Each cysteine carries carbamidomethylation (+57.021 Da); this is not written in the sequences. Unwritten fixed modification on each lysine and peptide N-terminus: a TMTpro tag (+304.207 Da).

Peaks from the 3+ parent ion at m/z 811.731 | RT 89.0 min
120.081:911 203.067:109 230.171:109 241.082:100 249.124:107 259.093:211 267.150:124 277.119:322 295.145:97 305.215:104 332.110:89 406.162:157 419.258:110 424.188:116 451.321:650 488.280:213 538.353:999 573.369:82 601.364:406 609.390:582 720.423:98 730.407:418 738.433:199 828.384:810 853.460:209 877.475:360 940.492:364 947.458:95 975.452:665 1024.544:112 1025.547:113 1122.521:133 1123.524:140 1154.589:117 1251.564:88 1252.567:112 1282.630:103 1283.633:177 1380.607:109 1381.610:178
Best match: NS[Phospho]IEFFEEISDEASK (prob. 99%)
PTMs: phosphorylation on S2
Formula: C92[13C]14H164N19[15N]4O39P
Intensity explained: 95%
Bonds covered: 12 of 14
From protein: Ankyrin-2 (Ank2, Q8C8R3)
Fragment annotation: 120.081 F immonium, 203.067 int. SD, 241.082 int. EE-H2O, 249.124 int. EF-CO, 259.093 int. EE, 267.150 int. FF-CO, 277.119 int. EF, 295.145 int. FF, 305.215 whole tag, 332.110 int. SDE, 406.162 int. FEE, 419.258 b1, 424.188 int. EFF, 451.321 y1, 488.280 b2-H3PO4, 538.353 y2, 601.364 b3-H3PO4, 609.390 y3, 720.423 y4-H2O, 730.407 b4-H3PO4, 738.433 y4, 828.384 b4, 853.460 y5, 877.475 b5-H3PO4, 940.492 y6, 947.458 a5, 975.452 b5, 1024.544 b6-H3PO4, 1025.547 b6-H3PO4 isotope, 1122.521 b6, 1123.524 b6 isotope, 1251.564 b7, 1252.567 b7 isotope, 1282.630 b8-H3PO4, 1380.607 b8, 1381.610 b8 isotope

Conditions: In terms of species, the sample is from Mus musculus. Recorded for this sample: strain: C57BL/6J; material: substantia nigra; extract: phosphopeptide enrichment (Fe-NTA); method: TMTpro multiplex, Orbitrap LC-MS/MS; mixed conditions: alpha-synuclein monomer or preformed fibril injection, normoxia (21% oxygen) or hypoxia (11% oxygen). The sample was digested using trypsin. Fragmentation technique: HCD.